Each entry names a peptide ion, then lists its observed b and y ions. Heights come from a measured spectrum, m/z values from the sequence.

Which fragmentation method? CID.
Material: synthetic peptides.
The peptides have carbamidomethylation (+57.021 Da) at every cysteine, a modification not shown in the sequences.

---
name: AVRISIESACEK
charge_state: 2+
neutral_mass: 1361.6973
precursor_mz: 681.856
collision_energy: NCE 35
mz: [276.155,327.214,362.153,385.232,428.748,436.186,440.298,462.211,464.267,507.223,527.330,544.282,594.255,640.414,646.337,723.298,769.457,836.382,856.489,923.414,927.526,1036.498,1087.556,1192.599,1216.599,1291.667]
intensity: [21.0,24.5,4.5,3.2,8.3,47.0,12.8,14.7,10.3,33.9,20.1,8.0,95.4,41.5,69.2,34.5,100.0,14.6,36.5,38.5,89.9,31.4,60.7,0.7,84.9,0.5]
ann: ["y2","b3","y6²⁺","b7²⁺","b8²⁺","y3","b4","y8²⁺","b9²⁺","y4","b5","b10²⁺","y5","b6","y11²⁺","y6","b7","y7","b8","y8","b9","y9","b10","y10","b11","y11"]

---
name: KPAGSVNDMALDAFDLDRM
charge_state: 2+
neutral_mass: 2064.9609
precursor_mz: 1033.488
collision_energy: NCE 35
mz: [306.159,354.214,421.186,441.246,486.234,534.270,540.314,548.261,600.290,649.297,649.299,654.357,709.343,766.856,769.384,796.366,813.369,823.398,867.403,885.395,900.424,920.914,958.962,969.440,971.461,982.430,1084.546,1095.514,1166.551,1199.573,1270.610,1297.592,1412.618,1417.678,1526.661,1532.705,1625.730,1645.789,1712.762,1760.816,1769.783,1840.820,1916.917,1937.873]
intensity: [4.7,1.2,3.6,1.7,0.7,27.9,5.1,1.2,1.7,5.6,5.6,3.0,1.7,2.8,32.4,10.5,4.4,4.2,77.7,7.8,7.2,8.9,17.7,100.0,12.7,18.7,5.4,14.4,15.6,35.6,3.6,56.3,11.2,5.5,16.1,16.3,2.7,1.4,3.1,8.7,15.6,11.6,0.4,2.4]
ann: ["y2","b4","y3","b5","b10²⁺","y4","b6","y9²⁺","b12²⁺","y5","y11²⁺","b7","b14²⁺","b15²⁺","b8","y6","y14²⁺","b16²⁺","y7","y16²⁺","b9","y17²⁺","b18²⁺","y18²⁺","b10","y8","b11","y9","y10","b12","b13","y11","y12","b14","y13","b15","y14","b16","y15","b17","y16","y17","b18","y18"]

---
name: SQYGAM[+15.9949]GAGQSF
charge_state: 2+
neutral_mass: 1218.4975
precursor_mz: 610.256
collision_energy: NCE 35
mz: [216.098,253.118,379.161,381.177,436.183,438.198,507.220,509.235,566.257,654.255,711.277,713.292,782.314,784.329,839.335,841.351,967.394,1004.414,1054.426]
intensity: [16.8,35.3,29.2,6.3,6.9,33.8,53.8,12.3,100.0,70.6,8.4,80.1,70.4,10.2,11.1,49.7,63.0,3.8,25.7]
ann: ["b2","y2","b3","y3","b4","y4","b5","y5","y6","b6","b7","y7","b8","y8","b9","y9","b10","y10","b11"]

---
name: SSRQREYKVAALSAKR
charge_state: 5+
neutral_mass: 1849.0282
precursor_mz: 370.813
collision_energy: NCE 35
mz: [152.111,154.433,166.090,175.071,175.119,187.629,192.127,215.806,230.119,231.145,239.485,272.508,287.687,303.151,303.214,308.170,315.206,323.206,331.172,345.849,358.724,372.691,374.251,378.872,402.551,408.259,426.230,454.223,459.231,461.283,464.609,472.306,492.935,507.295,516.615,518.270,553.838,559.313,559.329,567.804,574.367,588.339,603.323,615.332,618.359,638.841,645.404,695.383,716.441,738.900,744.375,815.510]
intensity: [0.1,0.1,0.1,4.8,4.8,0.7,0.1,0.1,0.2,3.4,1.0,16.5,12.3,4.4,4.4,10.5,1.6,27.6,1.3,7.9,100.0,1.6,2.5,22.8,3.6,21.4,3.3,28.5,3.0,17.0,2.5,4.4,1.6,2.4,1.2,59.1,3.2,2.1,2.1,3.7,6.1,0.2,1.8,0.1,0.2,0.8,2.9,0.1,0.9,0.1,0.1,0.1]
ann: ["y2²⁺","y4³⁺","b3²⁺","b2","y1","y3²⁺","y5³⁺","y6³⁺","b4²⁺","y4²⁺","y7³⁺","y8³⁺","y5²⁺","b7³⁺","y2","b5²⁺","y9³⁺","y6²⁺","b3","b8³⁺","y7²⁺","b6²⁺","y3","b9³⁺","b10³⁺","y8²⁺","b11³⁺","b7²⁺","b4","y4","y12³⁺","y9²⁺","b13³⁺","y13³⁺","b14³⁺","b8²⁺","y10²⁺","b15³⁺","y14³⁺","b9²⁺","y5","y15³⁺","b10²⁺","b5","y11²⁺","b11²⁺","y6","b12²⁺","y7","b13²⁺","b6","y8"]

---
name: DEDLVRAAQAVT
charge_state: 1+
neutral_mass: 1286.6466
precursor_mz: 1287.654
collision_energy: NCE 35
mz: [360.104,418.230,473.188,489.267,560.304,572.256,716.405,728.357,799.394,815.473,870.432,928.557,998.490,1043.584,1069.527,1168.596,1172.627]
intensity: [0.3,0.1,1.3,0.1,0.1,1.4,1.9,7.7,2.1,3.3,2.9,100.0,5.4,30.6,12.2,32.5,89.6]
ann: ["b3","y4","b4","y5","y6","b5","y7","b6","b7","y8","b8","y9","b9","y10","b10","b11","y11"]

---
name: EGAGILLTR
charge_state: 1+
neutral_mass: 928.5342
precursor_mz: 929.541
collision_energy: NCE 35
mz: [276.167,389.251,428.214,502.335,541.298,615.419,654.382,672.440,743.477,755.430,800.499]
intensity: [0.5,2.2,2.3,2.7,4.3,3.2,3.2,5.3,3.8,1.3,100.0]
ann: ["y2","y3","b5","y4","b6","y5","b7","y6","y7","b8","y8"]

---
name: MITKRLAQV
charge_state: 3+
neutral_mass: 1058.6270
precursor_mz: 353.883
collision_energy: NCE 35
mz: [118.086,245.132,246.145,293.687,315.691,317.182,346.180,357.735,372.233,408.259,430.266,464.801,471.781,586.367,630.376,714.462,743.460,814.497,815.510]
intensity: [5.1,11.4,1.8,0.6,1.9,2.1,0.5,0.2,0.5,65.9,0.3,100.0,87.8,0.2,0.1,0.1,0.1,0.1,0.1]
ann: ["y1","b2","y2","y5²⁺","b5²⁺","y3","b3","y6²⁺","b6²⁺","y7²⁺","y4","y8²⁺","b8²⁺","y5","b5","y6","b6","b7","y7"]

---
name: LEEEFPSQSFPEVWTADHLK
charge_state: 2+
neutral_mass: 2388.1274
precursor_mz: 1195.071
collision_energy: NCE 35
mz: [372.177,397.256,501.219,512.283,583.320,598.309,648.288,684.367,715.359,745.340,779.388,822.904,832.372,870.447,871.431,944.965,960.431,969.515,1009.486,1047.463,1065.476,1074.008,1098.558,1122.018,1138.529,1194.531,1195.611,1291.584,1342.679,1420.627,1429.711,1519.695,1557.770,1644.802,1705.774,1741.854,1806.822,1877.859,1888.923,1992.886]
intensity: [3.6,7.8,7.9,6.4,6.0,1.5,14.1,21.8,0.5,3.0,1.6,2.4,1.3,48.1,79.8,61.8,9.9,23.6,9.6,13.1,12.3,26.2,5.8,4.1,2.2,0.3,0.1,2.4,40.0,3.7,49.7,11.3,6.8,10.2,5.2,100.0,1.4,1.8,4.5,2.5]
ann: ["b3","y3","b4","y4","y5","y10²⁺","b5","y6","y12²⁺","b6","y13²⁺","y14²⁺","b7","y7","y15²⁺","y16²⁺","b8","y8","y17²⁺","b9","b18²⁺","y18²⁺","y9","b19²⁺","y19²⁺","b10","y10","b11","y11","b12","y12","b13","y13","y14","b14","y15","b15","b16","y16","b17"]

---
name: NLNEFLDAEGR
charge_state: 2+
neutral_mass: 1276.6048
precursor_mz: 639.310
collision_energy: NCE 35
mz: [228.134,232.140,274.127,342.177,361.183,404.203,432.220,468.725,471.220,525.746,547.247,582.288,618.288,660.331,731.372,807.400,846.399,917.436,936.442,1046.479,1050.485,1103.500,1163.569]
intensity: [27.2,16.7,0.5,5.8,16.7,1.0,28.8,1.4,38.3,8.0,75.5,14.0,20.2,45.4,28.6,77.1,17.6,4.9,42.5,21.6,100.0,5.1,0.3]
ann: ["b2","y2","y5²⁺","b3","y3","y7²⁺","y4","y8²⁺","b4","y9²⁺","y5","y10²⁺","b5","y6","b6","y7","b7","b8","y8","b9","y9","b10","y10"]

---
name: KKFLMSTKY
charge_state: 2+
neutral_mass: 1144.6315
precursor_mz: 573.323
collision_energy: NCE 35
mz: [182.081,257.197,259.178,310.176,315.152,368.215,404.266,411.224,418.739,445.228,482.786,498.256,509.276,517.350,629.296,648.390,735.422,742.380,836.470,889.449,964.565,1017.544]
intensity: [2.9,5.1,0.5,4.6,0.4,0.6,4.4,2.3,0.9,1.3,100.0,10.9,18.3,9.4,8.3,16.0,6.5,8.0,25.3,27.0,4.7,22.5]
ann: ["y1","b2","b4²⁺","y2","y5²⁺","b6²⁺","b3","y3","b7²⁺","y7²⁺","b8²⁺","y4","y8²⁺","b4","y5","b5","b6","y6","b7","y7","b8","y8"]